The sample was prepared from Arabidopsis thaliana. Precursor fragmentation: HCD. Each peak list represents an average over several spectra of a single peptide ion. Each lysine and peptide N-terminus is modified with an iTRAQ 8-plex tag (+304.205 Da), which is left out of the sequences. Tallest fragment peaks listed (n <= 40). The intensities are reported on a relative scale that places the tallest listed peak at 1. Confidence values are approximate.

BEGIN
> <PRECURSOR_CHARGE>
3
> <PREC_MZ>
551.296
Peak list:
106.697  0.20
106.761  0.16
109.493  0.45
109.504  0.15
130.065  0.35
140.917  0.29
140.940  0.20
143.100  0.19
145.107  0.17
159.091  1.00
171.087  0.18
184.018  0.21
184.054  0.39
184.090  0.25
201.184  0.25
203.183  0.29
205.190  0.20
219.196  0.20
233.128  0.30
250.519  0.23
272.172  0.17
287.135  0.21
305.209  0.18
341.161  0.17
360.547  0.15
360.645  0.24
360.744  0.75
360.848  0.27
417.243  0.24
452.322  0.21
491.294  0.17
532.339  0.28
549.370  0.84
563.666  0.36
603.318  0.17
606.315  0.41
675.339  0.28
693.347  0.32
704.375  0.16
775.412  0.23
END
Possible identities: {"WDSALATWLRE": "99%"}
PTMs: only the fixed ones; Chemical formula: C69[13C]7H114N19[15N]O21; Monoisotopic mass: 1650.8673 Da; Explained intensity: 29%; Protein's organism: Arabidopsis thaliana
Fragment ions:
* 159.091 = imm. W
* 287.135 = y2-NH3+
* 305.209 = whole tag
* 417.243 = y3+
* 491.294 = b1+
* 603.318 = y4+
* 606.315 = b2+
* 675.339 = b3-H2O+
* 693.347 = b3+
* 704.375 = y5+
* 775.412 = y6+